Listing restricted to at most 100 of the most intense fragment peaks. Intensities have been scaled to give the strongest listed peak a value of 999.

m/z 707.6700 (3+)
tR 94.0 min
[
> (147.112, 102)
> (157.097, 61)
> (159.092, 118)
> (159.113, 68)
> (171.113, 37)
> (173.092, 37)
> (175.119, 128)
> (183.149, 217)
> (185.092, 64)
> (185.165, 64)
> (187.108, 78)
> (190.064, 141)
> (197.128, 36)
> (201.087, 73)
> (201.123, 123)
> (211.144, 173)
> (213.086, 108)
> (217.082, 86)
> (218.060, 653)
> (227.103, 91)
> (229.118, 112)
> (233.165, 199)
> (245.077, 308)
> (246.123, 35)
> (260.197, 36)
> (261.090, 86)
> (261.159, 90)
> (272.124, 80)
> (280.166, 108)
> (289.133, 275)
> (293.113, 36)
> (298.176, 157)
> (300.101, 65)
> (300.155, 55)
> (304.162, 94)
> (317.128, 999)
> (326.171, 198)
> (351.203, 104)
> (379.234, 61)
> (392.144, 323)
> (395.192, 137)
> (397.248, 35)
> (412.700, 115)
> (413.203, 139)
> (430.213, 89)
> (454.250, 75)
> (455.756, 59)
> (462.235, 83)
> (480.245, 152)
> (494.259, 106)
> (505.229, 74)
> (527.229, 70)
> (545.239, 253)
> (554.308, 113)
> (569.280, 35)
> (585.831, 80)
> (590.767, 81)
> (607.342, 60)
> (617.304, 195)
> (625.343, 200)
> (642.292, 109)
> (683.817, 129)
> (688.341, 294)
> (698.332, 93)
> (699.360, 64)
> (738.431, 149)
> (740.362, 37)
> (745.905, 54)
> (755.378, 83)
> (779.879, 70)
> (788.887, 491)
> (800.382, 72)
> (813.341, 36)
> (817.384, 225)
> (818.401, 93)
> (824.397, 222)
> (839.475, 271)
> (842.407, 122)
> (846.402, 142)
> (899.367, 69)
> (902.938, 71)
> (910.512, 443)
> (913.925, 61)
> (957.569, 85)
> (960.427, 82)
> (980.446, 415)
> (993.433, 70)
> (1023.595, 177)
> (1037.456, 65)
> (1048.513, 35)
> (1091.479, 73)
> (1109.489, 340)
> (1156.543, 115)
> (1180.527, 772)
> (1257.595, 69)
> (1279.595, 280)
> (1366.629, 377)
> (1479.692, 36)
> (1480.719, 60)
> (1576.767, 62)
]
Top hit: no confident match

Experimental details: The sample was obtained from Methylocystis hydrogenophila. Cell pellets lysed by sonication in 2% sodium deoxycholate with TCEP at 95 °C, alkylated with iodoacetamide, digested with LysC and trypsin, SDC removed with TFA, C18 desalted; label-free LC-MS/MS on Q Exactive. Digestion enzyme: trypsin. Recorded on Q Exactive.